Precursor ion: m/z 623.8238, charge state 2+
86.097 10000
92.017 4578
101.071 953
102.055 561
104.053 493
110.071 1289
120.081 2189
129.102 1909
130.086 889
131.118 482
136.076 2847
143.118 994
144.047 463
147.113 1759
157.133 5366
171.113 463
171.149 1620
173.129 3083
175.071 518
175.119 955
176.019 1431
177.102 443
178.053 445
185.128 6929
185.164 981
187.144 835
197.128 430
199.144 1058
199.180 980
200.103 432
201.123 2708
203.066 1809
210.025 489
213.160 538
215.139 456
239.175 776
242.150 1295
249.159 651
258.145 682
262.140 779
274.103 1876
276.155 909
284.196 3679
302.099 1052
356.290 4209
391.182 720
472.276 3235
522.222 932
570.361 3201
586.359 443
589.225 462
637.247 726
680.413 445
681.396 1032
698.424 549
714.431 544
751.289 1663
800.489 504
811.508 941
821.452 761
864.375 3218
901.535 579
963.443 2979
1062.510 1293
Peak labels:
- y1, 147.113
- y2, 276.155
- y3, 391.182
- y4, 522.222
- y5, 637.247
- y6, 751.289
- y7, 864.375
- y8, 963.443
- y9, 1062.510
- b2, 185.128
- b3, 284.196
- y1-H2O, 129.102
- y1-NH3, 130.086
- y2-H2O, 258.145
- a2, 157.133
- int VV-CO, 171.149
- int LV-CO, 185.164
- int VV, 199.144
- int LV, 213.160
- imm(L/I), 86.097
- imm(E), 102.055
- imm(M), 104.053
Match: ALVVLNDMDEK
Probability: 99%
Mods: none; Chemical formula: C53H91N13O19S; Theoretical neutral mass: 1245.6275 Da; Bond coverage: 9 of 10; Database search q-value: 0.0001; Precursor neutral mass: 1245.633 Da

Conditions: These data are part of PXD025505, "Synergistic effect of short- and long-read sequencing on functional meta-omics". Sample details: organism: human gut metagenome; material: feces; clinical group: healthy; extract: protein fraction from sequential DNA/RNA/protein extraction, in-gel tryptic digest. Cleaved with trypsin. The spectra were recorded on Q Exactive HF.